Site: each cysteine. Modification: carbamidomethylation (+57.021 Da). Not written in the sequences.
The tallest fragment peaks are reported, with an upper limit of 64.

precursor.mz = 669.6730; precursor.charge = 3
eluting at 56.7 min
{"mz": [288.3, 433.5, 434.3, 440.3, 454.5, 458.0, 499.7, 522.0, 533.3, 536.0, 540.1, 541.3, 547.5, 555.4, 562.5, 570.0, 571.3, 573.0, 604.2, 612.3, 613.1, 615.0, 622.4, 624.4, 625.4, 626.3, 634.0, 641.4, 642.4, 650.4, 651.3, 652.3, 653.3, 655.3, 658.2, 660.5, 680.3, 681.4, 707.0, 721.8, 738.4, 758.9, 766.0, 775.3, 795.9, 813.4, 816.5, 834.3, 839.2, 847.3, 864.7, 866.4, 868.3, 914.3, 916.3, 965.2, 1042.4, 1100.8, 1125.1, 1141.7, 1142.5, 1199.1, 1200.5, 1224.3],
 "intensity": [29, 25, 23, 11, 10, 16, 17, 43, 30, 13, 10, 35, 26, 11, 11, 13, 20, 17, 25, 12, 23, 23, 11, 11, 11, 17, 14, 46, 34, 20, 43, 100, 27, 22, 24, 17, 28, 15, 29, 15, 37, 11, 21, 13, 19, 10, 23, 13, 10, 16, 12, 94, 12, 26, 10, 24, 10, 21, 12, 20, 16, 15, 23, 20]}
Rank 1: VKSPEELMQVWFDSVGR - 0.99
Modified residues: none
Molecular formula: C90H139N23O27S
Precursor error: +2.0 ppm
Share of listed intensity explained: 33%
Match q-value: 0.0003
From protein: alpha-L-fucosidase (Amuc_0392, B2UNB9)
Residues: 313-329
Organism: Akkermansia muciniphila
Neutral mass: 2005.997 Da
Order not shown by the fragments: V1-E5, E6-M8, D13-S14, V15-R17
Fragment annotation: y5 (533.3), y6 (680.3), y7 (866.4), y9 2+ (547.5), b5 (541.3), b8 2+ (458.0), b9 2+ (522.0), b10 (1141.7), b10 2+ (571.3), b14 2+ (839.2), b6-H2O (652.3), b10-H2O 2+ (562.5), b11-H2O 2+ (655.3), y6 13C (681.4)

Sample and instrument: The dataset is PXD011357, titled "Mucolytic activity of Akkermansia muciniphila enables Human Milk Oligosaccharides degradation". The specimen is from Akkermansia muciniphila ATCC BAA-835. The sample: strain: Muc T (ATCC BAA-835); material: cells; genotype: wild type; medium: basal medium with 0.5% purified mucin; time: 15 h. The digest was prepared with trypsin. Fragmentation: CID; instrument: LTQ Orbitrap. Expect fragment mass errors of up to 0.5 m/z.